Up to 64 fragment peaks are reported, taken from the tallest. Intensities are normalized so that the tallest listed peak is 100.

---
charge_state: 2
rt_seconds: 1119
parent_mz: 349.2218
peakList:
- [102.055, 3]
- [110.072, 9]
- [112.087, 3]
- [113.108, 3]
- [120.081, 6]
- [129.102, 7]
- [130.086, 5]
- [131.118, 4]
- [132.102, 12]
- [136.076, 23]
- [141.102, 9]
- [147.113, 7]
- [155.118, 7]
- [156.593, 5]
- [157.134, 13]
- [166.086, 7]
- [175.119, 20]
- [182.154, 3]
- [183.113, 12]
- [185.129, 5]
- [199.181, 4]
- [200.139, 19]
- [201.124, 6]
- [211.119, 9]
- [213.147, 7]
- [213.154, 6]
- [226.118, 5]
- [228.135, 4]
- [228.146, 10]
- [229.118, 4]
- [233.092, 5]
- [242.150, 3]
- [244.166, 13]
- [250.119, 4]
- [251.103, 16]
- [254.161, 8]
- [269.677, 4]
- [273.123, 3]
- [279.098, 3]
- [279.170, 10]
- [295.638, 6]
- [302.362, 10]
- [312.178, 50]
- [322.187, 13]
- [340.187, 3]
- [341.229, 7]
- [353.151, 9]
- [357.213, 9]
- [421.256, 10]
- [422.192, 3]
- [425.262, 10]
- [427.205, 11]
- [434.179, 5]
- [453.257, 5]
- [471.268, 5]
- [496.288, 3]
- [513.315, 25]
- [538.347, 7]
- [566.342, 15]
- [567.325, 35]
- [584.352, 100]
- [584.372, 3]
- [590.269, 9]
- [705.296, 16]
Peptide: IAPAIGR [leaning, 75%]
Observed mass: 696.429 Da
Fragment ions: y1 175.12; y5 513.32; y6 584.35; b2 185.13; y5-NH3 496.29; y6-NH3 567.33; a2 157.13; internal-AIG 242.15; Imm-R-NH3 112.09

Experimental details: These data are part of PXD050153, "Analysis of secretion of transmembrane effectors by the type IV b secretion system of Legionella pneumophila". The sample comes from Legionella pneumophila. Cleavage enzyme: trypsin. Measured on Q Exactive (HCD).